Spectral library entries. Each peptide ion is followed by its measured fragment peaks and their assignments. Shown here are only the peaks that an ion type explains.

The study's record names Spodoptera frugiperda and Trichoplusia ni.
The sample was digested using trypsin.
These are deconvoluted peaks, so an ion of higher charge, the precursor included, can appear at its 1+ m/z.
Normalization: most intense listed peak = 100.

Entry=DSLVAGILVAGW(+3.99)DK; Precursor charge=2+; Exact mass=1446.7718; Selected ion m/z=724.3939
Peak m/z|Abund|Ion
129.0657|3|int AG
129.1021|9|y1-H2O
130.0862|5|y1-NH3
143.1176|7|int VA-CO
147.1126|10|y1
159.0912|3|immonium W
171.1125|11|int VA
173.1283|5|int SL-CO
175.0713|5|a2
183.1125|2|int SL-H2O
185.0556|6|b2-H2O
185.1645|13|int LV-CO
199.1801|3|int IL-CO
201.1230|9|int SL
203.0658|21|b2
213.1593|10|int LV
220.1085|2|int GW(+3.99)-CO
227.1749|4|int IL
228.1338|8|int VAG
242.1495|12|int AGI
244.1293|3|y2-H2O
248.1023|5|int GW(+3.99)
262.1388|24|y2
284.1960|17|int LVA
288.1553|7|a3
298.1393|100|b3-H2O
316.1499|53|b3
319.1389|9|int AGW(+3.99)
341.2174|8|int LVAG
355.2327|14|int AGIL
363.1292|5|int GW(+3.99)D
383.2648|5|int GILV
397.2050|4|b4-H2O
415.2178|15|b4
452.2134|11|y3
486.2538|3|b5
509.2347|52|y4
515.2831|2|a6
525.2624|4|b6-H2O
543.2755|7|b6
562.2592|2|y5-H2O
580.2711|67|y5
656.3609|2|b7
679.3391|36|y6
792.4233|36|y7
905.5070|10|y8
962.5283|40|y9
1033.5660|52|y10
1132.6371|13|y11
END
Confidence: probable, 90%

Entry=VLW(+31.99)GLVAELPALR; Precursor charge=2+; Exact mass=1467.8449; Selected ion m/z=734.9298
Peak m/z|Abund|Ion
141.1021|2|int PA-CO
143.1179|2|int GL-CO
158.0923|2|y1-NH3
169.0972|4|int PA
171.1127|4|int GL
175.1190|24|y1
185.1649|56|a2
201.0864|2|int AE
213.1596|24|b2
248.1029|1|int W(+31.99)G-CO
270.1789|12|int GLV
276.0978|20|int W(+31.99)G
282.1810|5|int LPA
288.2022|2|y2
300.1558|3|int VAE
332.1602|8|int LW(+31.99)
341.2159|3|int GLVA
389.1817|34|int LW(+31.99)G
431.2295|9|b3
439.2663|20|y4-NH3
456.2948|36|y4
460.2574|5|a4
470.2430|3|b4-H2O
488.2503|19|b4
502.2657|5|int LW(+31.99)GL
552.3516|3|y5-NH3
569.3770|45|y5
573.3395|9|a5
583.3260|2|b5-H2O
601.3342|3|b5
680.4055|3|y6-H2O
698.4188|29|y6
769.4557|100|y7
851.5013|1|y8-NH3
868.5243|91|y8
981.6080|19|y9
1038.6299|46|y10
1238.6921|4|y11-H2O
1239.6754|18|y11-NH3
1256.6990|28|y11
1369.7823|2|y12
END
Confidence: probable, 90%

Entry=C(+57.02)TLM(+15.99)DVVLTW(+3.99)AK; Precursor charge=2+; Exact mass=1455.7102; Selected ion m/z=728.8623
Peak m/z|Abund|Ion
129.1024|70|y1-H2O
130.0864|40|y1-NH3
133.0431|39|a1
147.1128|61|y1
200.1395|14|y2-H2O
201.1228|19|y2-NH3
218.1503|47|y2
234.0905|78|a2
244.0749|73|b2-H2O
262.0859|100|b2
314.1713|33|int DVV
357.1585|59|b3-H2O
362.1365|19|int M(+15.99)DV
375.1688|40|b3
391.1993|28|y3-NH3
405.2109|12|int LTW(+3.99)
408.2249|30|y3
427.2548|10|int DVVL
461.2063|9|int M(+15.99)DVV
509.2738|73|y4
604.3441|9|y5-H2O
622.3577|62|y5
721.4256|55|y6
820.4941|23|y7
935.5229|42|y8
1018.5559|30|y9-CH4SO
1082.5564|22|y9
END
Confidence: probable, 90%

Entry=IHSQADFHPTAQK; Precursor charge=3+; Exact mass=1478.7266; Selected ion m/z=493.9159
Peak m/z|Abund|Ion
110.0717|100|immonium H
120.0811|14|immonium F
129.1026|62|y1-H2O
130.0866|17|y1-NH3
147.1130|22|y1
223.1557|8|a2
251.1509|23|b2
258.1454|5|y2-NH3
320.1710|2|b3-H2O
338.1813|3|b3
346.2080|4|y3
398.2057|4|int PTAQ
402.1632|2|int SQAD
407.2051|2|int HPTA
447.2592|3|y4
527.2896|3|y5-NH3
544.3118|25|y5
652.2970|3|b6
681.3637|4|y6
799.3726|2|b7
828.4410|3|y7
END
Confidence: confident, 99%

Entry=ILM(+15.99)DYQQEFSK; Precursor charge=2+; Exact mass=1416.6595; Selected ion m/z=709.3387
Peak m/z|Abund|Ion
120.0810|26|immonium F
129.1025|99|y1-H2O
130.0865|45|y1-NH3
136.0758|43|immonium Y
147.1129|100|y1
199.1806|62|a2
216.1340|6|y2-H2O
227.1754|20|b2
234.1457|20|y2
381.2137|14|y3
510.2569|12|y4
588.3075|7|b5-CH4SO
638.3154|11|y5
749.3497|8|y6-NH3
766.3760|10|y6
912.4162|14|y7-NH3
929.4359|17|y7
1044.4612|15|y8
1127.4988|20|y9-CH4SO
1191.4990|9|y9
1240.5797|15|y10-CH4SO
END
Confidence: confident, 99%

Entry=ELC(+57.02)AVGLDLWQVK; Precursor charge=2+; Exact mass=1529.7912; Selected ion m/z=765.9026
Peak m/z|Abund|Ion
129.1022|17|y1-H2O
130.0862|14|y1-NH3
133.0429|100|immonium C(cam)
143.1177|9|int AV-CO
147.1125|25|y1
159.0915|18|immonium W
171.1124|8|int AV
200.1391|4|int QV-CO
201.1230|9|int LD-CO
204.0798|31|int C(+57.02)A-CO
215.1386|65|a2
225.1229|19|b2-H2O
228.1340|7|int QV
229.1177|8|int LD
232.0746|43|int C(+57.02)A
243.1330|18|b2
246.1809|16|y2
274.1220|7|int LC(+57.02)
286.1400|20|int GLD
315.1442|23|int WQ
331.1425|28|int C(+57.02)AV
356.2289|19|y3-H2O
357.2130|26|y3-NH3
374.2390|27|y3
385.1536|97|b3-H2O
385.2060|8|int VGLD
399.2238|15|int GLDL
403.1636|32|b3
415.1969|7|int DLW
428.2312|9|int LWQ
456.1892|22|b4-H2O
474.2012|11|b4
555.2572|5|b5-H2O
560.3186|34|y4
673.4022|25|y5
788.4285|21|y6
901.5132|10|y7
941.5155|3|y8-NH3
958.5336|80|y8
1057.6024|31|y9
1128.6388|17|y10
1288.6691|6|y11
END
Confidence: confident, 99%